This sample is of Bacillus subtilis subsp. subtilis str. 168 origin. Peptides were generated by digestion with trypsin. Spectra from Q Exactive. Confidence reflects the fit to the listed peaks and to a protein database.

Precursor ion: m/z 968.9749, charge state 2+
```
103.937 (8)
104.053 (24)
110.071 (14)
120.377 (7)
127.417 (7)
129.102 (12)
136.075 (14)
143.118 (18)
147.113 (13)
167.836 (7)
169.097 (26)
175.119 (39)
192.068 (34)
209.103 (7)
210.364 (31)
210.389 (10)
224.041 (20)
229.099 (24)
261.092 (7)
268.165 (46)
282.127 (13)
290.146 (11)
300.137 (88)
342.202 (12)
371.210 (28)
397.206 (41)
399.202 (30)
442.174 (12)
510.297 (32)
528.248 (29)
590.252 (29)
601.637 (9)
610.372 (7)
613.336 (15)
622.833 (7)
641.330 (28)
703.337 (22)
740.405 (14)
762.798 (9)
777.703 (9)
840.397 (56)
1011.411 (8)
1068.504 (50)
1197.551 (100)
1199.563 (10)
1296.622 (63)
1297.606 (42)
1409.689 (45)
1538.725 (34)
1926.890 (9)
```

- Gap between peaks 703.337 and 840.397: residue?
  The spacing comes out at 137.060. That corresponds to histidine (H), residue mass 137.059.

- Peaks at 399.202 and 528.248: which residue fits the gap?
  The residue mass of glutamate (E) is 129.043, which matches the gap of 129.046.

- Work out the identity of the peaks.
  - 175.12: y1
- 290.15: y2
- 590.25: y5
- 703.34: y6
- 840.40: y7
- 1068.50: y9
- 1197.55: y10
- 1296.62: y11
- 1409.69: y12
- 1538.73: y13
- 229.10: b2
- 300.14: b3
- 399.20: b4
- 528.25: b5
- 641.33: b6
- 740.41: b7
- 282.13: b3-H2O
- 371.21: a4
- 613.34: a6
- 169.10: int PA
- 268.17: int PAV
- 342.20: int VEL
- 397.21: int PAVE
- 104.05: immonium M
- 110.07: immonium H

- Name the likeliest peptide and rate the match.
  - MPAVELVEVEHLGNEDR: firm, 99%